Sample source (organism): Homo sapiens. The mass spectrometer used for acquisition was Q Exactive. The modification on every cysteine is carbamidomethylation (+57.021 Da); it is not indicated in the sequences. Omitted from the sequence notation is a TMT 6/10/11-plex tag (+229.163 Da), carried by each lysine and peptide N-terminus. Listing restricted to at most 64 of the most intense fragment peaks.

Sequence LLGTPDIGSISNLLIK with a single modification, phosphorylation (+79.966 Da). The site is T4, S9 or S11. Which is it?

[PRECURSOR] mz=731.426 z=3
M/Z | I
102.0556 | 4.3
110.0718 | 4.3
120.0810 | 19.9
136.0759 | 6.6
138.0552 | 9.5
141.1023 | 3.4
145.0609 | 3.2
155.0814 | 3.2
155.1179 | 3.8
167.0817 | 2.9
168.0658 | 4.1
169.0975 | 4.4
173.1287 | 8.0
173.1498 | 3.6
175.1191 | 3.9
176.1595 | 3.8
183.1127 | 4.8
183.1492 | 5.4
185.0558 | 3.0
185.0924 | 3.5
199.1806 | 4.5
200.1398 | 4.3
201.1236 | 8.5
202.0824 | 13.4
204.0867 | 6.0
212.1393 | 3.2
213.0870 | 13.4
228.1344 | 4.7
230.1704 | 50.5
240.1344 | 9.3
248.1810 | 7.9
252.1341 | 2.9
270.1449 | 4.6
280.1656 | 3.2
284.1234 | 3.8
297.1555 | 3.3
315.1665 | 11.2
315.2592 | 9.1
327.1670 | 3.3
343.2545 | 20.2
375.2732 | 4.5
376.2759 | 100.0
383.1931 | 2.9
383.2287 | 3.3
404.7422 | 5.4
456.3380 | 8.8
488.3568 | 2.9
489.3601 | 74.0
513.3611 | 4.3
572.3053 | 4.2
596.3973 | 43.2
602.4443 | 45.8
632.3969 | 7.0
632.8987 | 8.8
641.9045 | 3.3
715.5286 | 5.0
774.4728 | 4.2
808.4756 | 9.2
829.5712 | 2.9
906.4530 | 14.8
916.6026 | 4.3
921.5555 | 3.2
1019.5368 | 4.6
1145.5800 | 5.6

T4 carries the modification: LLGT[+79.9663]PDIGSISNLLIK. The signal assigned to b_6 at 906.4530 and b_7 at 1019.5368 is compatible with T4 and not with S9. Looking at b_6 at 906.4530, y_6 at 916.6026 and b_7 at 1019.5368, the match is with T4, not with S11.

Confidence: firm, 99%
Peak annotations:
- y_1, 376.2759
- y_2, 489.3601
- cleaved tag, 230.1704
- y_3, 602.4443
- b_4-H3PO4, 596.3973
- b_1, 343.2545
- b_6, 906.4530
- int PD, 213.0870
- int SN, 202.0824
- int ISN, 315.1665
- b_6-H3PO4, 808.4756
- a_1, 315.2592
- b_2, 456.3380
- int SI, 201.1236
- int SI-CO, 173.1287
- b_9-H2O, 1145.5800
- y_4, 715.5286
- int SI-H2O, 183.1127
- int NL, 228.1344
- b_7, 1019.5368
- int NL-CO, 200.1398
- y_6, 916.6026
- b_3, 513.3611
- int PD-CO, 185.0924
- int ISN-H2O, 297.1555
- int GS, 145.0609
- b_7-H3PO4, 921.5555
- y_5, 829.5712
- int PDIG, 383.1931